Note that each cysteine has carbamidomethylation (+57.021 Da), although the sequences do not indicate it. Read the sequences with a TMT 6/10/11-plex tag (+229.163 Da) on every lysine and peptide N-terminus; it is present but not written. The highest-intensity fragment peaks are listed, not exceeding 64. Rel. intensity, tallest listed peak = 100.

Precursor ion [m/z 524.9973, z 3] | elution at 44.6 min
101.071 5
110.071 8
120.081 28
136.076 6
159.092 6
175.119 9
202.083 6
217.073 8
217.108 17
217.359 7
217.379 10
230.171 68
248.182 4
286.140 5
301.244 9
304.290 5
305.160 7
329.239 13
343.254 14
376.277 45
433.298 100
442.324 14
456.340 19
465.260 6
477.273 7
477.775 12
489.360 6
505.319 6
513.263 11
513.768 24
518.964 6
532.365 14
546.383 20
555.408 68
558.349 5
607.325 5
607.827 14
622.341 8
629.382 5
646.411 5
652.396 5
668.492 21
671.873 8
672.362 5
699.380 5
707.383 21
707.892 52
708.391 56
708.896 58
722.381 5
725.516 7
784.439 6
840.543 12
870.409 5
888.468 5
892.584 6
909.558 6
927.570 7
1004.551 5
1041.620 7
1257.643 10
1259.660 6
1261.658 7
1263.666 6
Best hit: no confident match
Observed mass: 1571.970 Da

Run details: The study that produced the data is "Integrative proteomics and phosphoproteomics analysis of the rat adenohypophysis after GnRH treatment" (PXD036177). Sample organism: Rattus norvegicus. Sample conditions: material: adenohypophysis; multiplexed conditions: negative control and GnRH (gonadorelin) treated. Enzymatic digestion was performed using trypsin. Mass spectrometer Q Exactive HF, fragmentation HCD.